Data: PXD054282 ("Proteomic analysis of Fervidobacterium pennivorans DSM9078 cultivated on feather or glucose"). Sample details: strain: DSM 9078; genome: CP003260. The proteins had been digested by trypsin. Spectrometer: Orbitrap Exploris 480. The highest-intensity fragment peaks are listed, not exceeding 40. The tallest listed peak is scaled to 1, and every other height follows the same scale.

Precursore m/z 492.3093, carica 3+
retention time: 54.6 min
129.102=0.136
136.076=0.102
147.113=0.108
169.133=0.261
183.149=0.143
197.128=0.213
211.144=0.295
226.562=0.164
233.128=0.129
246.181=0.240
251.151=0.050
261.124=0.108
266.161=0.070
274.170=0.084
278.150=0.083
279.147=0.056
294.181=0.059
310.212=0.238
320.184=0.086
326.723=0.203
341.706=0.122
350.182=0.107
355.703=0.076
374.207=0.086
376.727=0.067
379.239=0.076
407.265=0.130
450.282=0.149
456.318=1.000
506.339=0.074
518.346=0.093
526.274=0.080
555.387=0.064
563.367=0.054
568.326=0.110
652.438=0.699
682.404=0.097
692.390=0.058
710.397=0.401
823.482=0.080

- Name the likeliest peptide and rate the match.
  #1 KHLAPYLPVPIVK [high, 99%]

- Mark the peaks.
  * 129.10 = y1-H2O
* 136.08 = immonium Y
* 147.11 = y1
* 169.13 = int PV-CO
* 183.15 = int LP-CO
* 197.13 = int PV
* 211.14 = int LP
* 233.13 = int PY-CO
* 246.18 = y2
* 251.15 = int HL
* 261.12 = int PY
* 266.16 = b2
* 274.17 = b5++
* 294.18 = int PVP
* 310.21 = int LPV
* 326.72 = y6++
* 355.70 = b6++
* 374.21 = int PYL
* 407.27 = int LPVP
* 450.28 = b4
* 456.32 = y4
* 555.39 = y5
* 652.44 = y6
* 682.40 = a6
* 692.39 = b6-H2O
* 710.40 = b6
* 823.48 = b7